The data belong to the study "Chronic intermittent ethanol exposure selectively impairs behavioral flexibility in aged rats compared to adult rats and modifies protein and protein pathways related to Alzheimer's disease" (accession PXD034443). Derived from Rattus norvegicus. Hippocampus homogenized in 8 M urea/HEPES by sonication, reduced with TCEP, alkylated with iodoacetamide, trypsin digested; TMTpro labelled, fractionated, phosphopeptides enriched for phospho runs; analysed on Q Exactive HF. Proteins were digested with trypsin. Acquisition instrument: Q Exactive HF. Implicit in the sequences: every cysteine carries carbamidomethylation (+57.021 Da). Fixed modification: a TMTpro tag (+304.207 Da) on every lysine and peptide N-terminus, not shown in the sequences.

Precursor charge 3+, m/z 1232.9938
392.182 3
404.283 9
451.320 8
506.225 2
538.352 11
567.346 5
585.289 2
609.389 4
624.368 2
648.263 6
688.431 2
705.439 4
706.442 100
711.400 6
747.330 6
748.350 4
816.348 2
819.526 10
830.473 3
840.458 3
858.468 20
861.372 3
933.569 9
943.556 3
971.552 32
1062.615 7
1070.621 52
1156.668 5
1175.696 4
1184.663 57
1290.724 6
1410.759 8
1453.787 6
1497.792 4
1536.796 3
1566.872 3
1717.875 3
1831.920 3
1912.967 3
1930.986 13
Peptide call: VYGSFLVNPESGYNVSLLYDLENLPASK
Confidence: confident, 99%
Modifications: only the fixed ones
Precursor error: +0.3 ppm
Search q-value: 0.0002
Assigned peaks:
m/z 451.320: y1
m/z 538.352: y2
m/z 609.389: y3
m/z 706.442: y4
m/z 819.526: y5
m/z 933.569: y6
m/z 1062.615: y7
m/z 1175.696: y8
m/z 1290.724: y9
m/z 1453.787: y10
m/z 1566.872: y11
m/z 404.283: b1
m/z 567.346: b2
m/z 624.368: b3
m/z 711.400: b4
m/z 858.468: b5
m/z 971.552: b6
m/z 1070.621: b7
m/z 1184.663: b8
m/z 1410.759: b10
m/z 1497.792: b11
m/z 1717.875: b13
m/z 1831.920: b14
m/z 1930.986: b15
m/z 688.431: y4-H2O
m/z 840.458: b5-H2O
m/z 1536.796: b12-H2O
m/z 1912.967: b15-H2O
m/z 830.473: a5
m/z 943.556: a6
m/z 1156.668: a8
m/z 392.182: int. LYD
m/z 648.263: int. PESGYN